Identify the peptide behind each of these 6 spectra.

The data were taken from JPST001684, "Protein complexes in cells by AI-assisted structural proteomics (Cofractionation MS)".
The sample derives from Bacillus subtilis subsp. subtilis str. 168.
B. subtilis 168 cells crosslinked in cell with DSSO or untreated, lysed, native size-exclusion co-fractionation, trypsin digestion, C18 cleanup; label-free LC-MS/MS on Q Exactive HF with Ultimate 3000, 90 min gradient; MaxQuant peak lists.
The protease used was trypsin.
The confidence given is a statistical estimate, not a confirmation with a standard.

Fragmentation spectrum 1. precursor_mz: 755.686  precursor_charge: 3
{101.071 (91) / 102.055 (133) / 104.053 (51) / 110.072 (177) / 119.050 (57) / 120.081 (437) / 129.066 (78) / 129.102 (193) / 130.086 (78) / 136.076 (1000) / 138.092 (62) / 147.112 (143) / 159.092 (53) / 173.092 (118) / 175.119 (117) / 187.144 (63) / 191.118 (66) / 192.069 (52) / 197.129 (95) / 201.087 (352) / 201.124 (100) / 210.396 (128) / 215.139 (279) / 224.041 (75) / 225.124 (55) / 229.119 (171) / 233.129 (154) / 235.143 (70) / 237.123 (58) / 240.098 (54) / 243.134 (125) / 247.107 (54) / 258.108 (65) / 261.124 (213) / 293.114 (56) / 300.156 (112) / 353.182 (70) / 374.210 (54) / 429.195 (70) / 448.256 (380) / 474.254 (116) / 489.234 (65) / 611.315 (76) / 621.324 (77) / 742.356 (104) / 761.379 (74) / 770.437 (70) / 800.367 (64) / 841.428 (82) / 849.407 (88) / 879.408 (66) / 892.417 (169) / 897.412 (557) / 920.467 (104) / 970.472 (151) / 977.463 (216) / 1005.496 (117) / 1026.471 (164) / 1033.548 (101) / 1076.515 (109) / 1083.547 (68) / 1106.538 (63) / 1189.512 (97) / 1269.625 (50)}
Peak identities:
136.076 imm Y
897.412 y7
120.081 imm F
977.463 b9
110.072 imm H
1026.471 y8
102.055 imm E
175.119 y1
1076.515 b10
1189.512 y9
101.071 imm Q
849.407 b8
879.408 y7-H2O
489.234 b9++
800.367 y6
104.053 imm M
Peptide matches:
- GFGVHGFFQVYEPMTEYTR, probable, 90%
Formula: C106H145N25O29S
Calculated mass: 2264.0361 Da
Explained intensity: 40%
Taxon: Bacillus subtilis
Observed mass: 2264.036 Da

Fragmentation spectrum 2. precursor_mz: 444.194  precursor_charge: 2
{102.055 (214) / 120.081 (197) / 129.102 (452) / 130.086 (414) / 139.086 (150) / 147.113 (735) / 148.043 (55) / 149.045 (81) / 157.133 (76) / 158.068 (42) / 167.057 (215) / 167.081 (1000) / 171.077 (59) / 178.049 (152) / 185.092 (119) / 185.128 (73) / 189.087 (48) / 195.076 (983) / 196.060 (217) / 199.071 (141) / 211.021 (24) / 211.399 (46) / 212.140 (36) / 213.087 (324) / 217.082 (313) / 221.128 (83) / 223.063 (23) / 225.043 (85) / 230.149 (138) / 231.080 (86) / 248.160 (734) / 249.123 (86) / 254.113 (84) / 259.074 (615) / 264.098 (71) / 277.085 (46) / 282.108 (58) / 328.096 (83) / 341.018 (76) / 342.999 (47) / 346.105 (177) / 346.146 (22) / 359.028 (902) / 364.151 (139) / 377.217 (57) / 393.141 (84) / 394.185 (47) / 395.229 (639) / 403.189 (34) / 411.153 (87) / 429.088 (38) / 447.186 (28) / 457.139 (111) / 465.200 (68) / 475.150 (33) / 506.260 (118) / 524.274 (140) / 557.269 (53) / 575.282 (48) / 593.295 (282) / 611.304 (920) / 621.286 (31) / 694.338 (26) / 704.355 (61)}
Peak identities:
611.304 y5
147.113 y1
248.160 y2
395.229 y3
259.074 b2-H2O
129.102 y1-H2O
130.086 y1-NH3
213.087 b2-CH4SO
217.082 internal SE
593.295 y5-H2O
102.055 a1
120.081 imm F
346.105 b3-H2O
199.071 internal SE-H2O
524.274 y4
364.151 internal SEF
230.149 y2-H2O
506.260 y4-H2O
249.123 internal FT
221.128 internal FT-CO
465.200 internal SEFT
377.217 y3-H2O
189.087 internal SE-CO
277.085 b2
475.150 b4-H2O
694.338 y6-CH4SO
Peptide matches:
- EM(+15.99)SEFTK, confident, 99%
Formula: C37H58N8O15S
Calculated mass: 886.3742 Da
Explained intensity: 57%
Observed mass: 886.373 Da

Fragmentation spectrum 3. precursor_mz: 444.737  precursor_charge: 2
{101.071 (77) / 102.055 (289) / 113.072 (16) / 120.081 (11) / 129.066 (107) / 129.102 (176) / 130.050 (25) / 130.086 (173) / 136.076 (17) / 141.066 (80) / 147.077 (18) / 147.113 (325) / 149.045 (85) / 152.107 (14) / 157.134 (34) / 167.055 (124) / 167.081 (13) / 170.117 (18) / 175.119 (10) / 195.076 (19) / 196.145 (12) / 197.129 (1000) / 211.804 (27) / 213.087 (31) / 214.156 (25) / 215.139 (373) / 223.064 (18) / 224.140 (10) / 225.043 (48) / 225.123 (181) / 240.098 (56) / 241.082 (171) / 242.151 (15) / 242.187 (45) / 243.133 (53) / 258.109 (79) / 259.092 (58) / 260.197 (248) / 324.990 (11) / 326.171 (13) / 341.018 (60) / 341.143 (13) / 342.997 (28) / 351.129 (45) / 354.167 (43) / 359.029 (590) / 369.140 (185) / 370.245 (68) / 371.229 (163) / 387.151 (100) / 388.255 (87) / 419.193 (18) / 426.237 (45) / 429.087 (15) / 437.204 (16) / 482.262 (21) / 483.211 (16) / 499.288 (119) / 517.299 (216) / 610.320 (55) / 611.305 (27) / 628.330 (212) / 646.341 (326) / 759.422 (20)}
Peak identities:
215.139 a2
646.341 y5
147.113 y1
102.055 a1
260.197 y2
517.299 y4
628.330 y5-H2O
369.140 internal EEQ-H2O
225.123 b2-H2O
129.102 y1-H2O
130.086 y1-NH3
241.082 internal EE-H2O
371.229 y3-NH3
499.288 y4-H2O
387.151 internal EEQ
388.255 y3
258.109 internal EQ
101.071 imm Q
370.245 y3-H2O
259.092 internal EE
240.098 internal EQ-H2O
243.133 b2
242.187 y2-H2O
354.167 b3-H2O
214.156 internal QL-CO
759.422 y6
483.211 b4-H2O
242.151 internal QL
Peptide matches:
- ELEEQLK, confident, 99%
Formula: C38H65N9O15
Calculated mass: 887.4600 Da
Explained intensity: 59%
Taxon: Bacillus subtilis
Observed mass: 887.459 Da

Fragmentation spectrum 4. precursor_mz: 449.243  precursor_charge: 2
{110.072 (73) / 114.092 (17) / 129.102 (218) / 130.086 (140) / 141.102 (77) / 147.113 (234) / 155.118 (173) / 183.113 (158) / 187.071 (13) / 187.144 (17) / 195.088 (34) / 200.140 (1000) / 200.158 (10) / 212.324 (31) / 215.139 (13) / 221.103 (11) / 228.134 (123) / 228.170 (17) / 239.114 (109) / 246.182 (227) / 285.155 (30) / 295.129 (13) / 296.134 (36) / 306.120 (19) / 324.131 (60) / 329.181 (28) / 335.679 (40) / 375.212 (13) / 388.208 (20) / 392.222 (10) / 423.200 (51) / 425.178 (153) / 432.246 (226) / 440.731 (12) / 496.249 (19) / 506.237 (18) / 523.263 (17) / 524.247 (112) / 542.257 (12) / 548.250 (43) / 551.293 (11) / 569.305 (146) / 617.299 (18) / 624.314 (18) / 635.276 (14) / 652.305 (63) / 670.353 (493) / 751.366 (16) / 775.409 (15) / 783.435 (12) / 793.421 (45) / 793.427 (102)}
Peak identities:
200.140 a2
670.353 y6
147.113 y1
246.182 y2
432.246 y4
129.102 y1-H2O
425.178 internal THGE
569.305 y5
130.086 y1-NH3
228.134 b2
239.114 internal TH
110.072 imm H
652.305 b6
324.131 internal HGE
423.200 internal HGEV
335.679 y6++
296.134 internal THG
195.088 internal HG
285.155 y5++
329.181 b3
306.120 internal HGE-H2O
506.237 b5-NH3
624.314 a6
187.144 internal IT-CO
228.170 y2-H2O
523.263 b5
751.366 b7
635.276 b6-NH3
215.139 internal IT
187.071 internal GE
440.731 precursor-NH3++
783.435 y7
551.293 y5-H2O
221.103 internal TH-H2O
392.222 y7++
Peptide matches:
- NITHGEVK, confident, 99%
Formula: C38H64N12O13
Calculated mass: 896.4716 Da
Explained intensity: 81%
Taxon: Bacillus subtilis
Observed mass: 896.471 Da

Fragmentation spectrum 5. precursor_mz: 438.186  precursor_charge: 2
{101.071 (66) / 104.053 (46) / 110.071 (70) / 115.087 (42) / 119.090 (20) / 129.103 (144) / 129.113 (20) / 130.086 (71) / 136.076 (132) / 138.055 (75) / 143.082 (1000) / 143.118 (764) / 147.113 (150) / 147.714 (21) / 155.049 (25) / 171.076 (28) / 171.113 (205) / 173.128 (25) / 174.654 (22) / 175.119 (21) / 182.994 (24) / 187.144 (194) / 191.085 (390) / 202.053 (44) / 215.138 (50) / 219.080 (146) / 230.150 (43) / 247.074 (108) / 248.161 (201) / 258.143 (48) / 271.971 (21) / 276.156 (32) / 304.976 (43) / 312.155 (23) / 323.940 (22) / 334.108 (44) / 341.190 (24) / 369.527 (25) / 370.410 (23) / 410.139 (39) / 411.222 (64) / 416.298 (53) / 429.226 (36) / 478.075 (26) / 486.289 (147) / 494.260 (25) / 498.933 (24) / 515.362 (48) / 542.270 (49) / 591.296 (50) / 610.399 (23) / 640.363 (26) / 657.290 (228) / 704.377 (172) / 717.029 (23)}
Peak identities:
191.085 a2
657.290 y5
248.161 y2
147.113 y1
219.080 b2
129.103 y1-H2O
136.076 imm Y
130.086 y1-NH3
411.222 y3
542.270 y4
104.053 imm M
334.108 b3
230.150 y2-H2O
410.139 internal DMY
Peptide matches:
- SMDMYTK, confident, 99%
Formula: C36H58N8O13S2
Calculated mass: 874.3565 Da
Explained intensity: 32%
Taxon: Bacillus subtilis
Observed mass: 874.357 Da

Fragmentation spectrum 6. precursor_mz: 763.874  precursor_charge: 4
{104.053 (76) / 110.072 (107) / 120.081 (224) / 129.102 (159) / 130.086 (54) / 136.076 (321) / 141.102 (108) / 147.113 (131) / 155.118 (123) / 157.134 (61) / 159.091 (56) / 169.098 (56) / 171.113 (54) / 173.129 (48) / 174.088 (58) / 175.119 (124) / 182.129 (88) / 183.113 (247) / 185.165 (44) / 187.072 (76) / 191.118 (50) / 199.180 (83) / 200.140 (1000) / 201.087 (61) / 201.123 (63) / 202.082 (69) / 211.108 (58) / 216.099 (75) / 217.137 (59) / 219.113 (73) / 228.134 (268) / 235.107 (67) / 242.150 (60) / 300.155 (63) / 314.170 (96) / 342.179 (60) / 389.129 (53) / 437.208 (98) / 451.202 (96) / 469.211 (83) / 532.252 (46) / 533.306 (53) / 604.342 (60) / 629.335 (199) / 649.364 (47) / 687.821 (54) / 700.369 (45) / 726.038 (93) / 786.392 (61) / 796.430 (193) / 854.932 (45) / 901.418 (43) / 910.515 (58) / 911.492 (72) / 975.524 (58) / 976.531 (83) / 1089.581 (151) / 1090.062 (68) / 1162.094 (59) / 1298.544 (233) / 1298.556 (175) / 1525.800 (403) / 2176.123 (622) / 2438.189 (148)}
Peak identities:
200.140 a2
2176.123 y18
136.076 imm Y
228.134 b2
120.081 imm F
629.335 y6
2438.189 y20
175.119 y1
726.038 y18+++
469.211 b5-NH3
187.072 internal GE
911.492 y15++
202.082 internal NS
342.179 b3
242.150 internal QL
1162.094 y19++
174.088 internal NS-CO
211.108 b2-NH3
975.524 y16++
389.129 internal SGED
854.932 y14++
Peptide matches:
- NINSGEDFPEQLEELRNYFKPSGNVR, probable, 90%
Formula: C133H202N38O45
Calculated mass: 3051.4686 Da
Explained intensity: 48%
Taxon: Bacillus subtilis
Observed mass: 3051.467 Da